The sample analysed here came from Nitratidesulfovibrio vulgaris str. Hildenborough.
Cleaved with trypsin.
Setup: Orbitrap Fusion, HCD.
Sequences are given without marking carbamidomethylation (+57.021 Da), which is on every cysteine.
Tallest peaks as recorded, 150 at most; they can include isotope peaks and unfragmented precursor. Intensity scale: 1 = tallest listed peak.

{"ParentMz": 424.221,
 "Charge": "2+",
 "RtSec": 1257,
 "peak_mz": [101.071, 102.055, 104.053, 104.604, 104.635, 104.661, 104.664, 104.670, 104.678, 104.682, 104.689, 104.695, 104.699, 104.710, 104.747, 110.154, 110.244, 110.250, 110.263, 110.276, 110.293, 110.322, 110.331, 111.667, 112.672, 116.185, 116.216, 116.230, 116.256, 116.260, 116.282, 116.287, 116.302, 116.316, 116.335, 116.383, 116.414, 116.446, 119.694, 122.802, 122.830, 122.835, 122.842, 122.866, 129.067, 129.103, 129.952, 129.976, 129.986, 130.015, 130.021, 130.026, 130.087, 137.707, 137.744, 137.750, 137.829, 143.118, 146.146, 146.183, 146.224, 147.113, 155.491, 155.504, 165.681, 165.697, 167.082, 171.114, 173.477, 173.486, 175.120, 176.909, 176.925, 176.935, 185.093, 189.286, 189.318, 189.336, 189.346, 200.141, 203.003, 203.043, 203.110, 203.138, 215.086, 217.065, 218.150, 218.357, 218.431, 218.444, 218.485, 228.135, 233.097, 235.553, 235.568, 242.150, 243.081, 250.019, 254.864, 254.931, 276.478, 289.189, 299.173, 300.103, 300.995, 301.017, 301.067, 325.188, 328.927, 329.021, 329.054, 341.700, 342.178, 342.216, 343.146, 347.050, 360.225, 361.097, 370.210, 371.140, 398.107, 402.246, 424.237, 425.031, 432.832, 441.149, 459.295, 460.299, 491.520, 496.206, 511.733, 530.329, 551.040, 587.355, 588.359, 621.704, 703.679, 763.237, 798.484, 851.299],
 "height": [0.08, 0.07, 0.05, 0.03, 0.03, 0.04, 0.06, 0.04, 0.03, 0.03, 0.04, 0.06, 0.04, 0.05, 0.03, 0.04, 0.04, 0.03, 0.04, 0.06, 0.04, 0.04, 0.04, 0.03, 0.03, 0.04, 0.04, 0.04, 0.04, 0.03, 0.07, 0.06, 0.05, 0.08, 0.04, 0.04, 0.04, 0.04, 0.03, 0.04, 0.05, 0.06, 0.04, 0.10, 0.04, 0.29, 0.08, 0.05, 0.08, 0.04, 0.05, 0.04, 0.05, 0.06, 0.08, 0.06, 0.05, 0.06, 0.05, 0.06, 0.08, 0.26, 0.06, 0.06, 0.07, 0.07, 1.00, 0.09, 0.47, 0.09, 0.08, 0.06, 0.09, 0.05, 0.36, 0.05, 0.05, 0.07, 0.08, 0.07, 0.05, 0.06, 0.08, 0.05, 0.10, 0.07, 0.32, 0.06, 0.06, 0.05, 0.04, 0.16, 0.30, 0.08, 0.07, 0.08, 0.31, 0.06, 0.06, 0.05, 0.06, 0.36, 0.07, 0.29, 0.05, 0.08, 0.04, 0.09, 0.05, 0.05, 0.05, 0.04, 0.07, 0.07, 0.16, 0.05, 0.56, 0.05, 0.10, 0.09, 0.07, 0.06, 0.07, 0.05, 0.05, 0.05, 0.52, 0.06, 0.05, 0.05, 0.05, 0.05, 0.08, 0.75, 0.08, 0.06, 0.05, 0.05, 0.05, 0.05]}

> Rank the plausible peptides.
EMGAVAAAK
Confidence: 99%

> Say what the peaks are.
102.055 = a1+ | 104.053 = Imm-M | 129.103 = y1-H2O+ | 130.087 = y1-NH3+ | 147.113 = y1+ | 200.141 = y2-H2O+ | 218.150 = y2+ | 228.135 = int. GAV | 233.097 = a2+ | 242.150 = int. AVA | 243.081 = b2-H2O+ | 289.189 = y3+ | 299.173 = int. GAVA | 300.103 = b3-H2O+ | 342.216 = y4-H2O+ | 360.225 = y4+ | 371.140 = b4-H2O+ | 459.295 = y5+ | 460.299 = y5+ isotope | 530.329 = y6+ | 587.355 = y7+ | 588.359 = y7+ isotope

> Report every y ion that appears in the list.
y1, y2, y3, y4, y5, y6 and y7.

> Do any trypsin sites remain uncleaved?
Count: 0.

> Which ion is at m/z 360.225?
The annotation at m/z 360.225 is y4+, which stands for the last 4 residues (AAAK), charge 1+.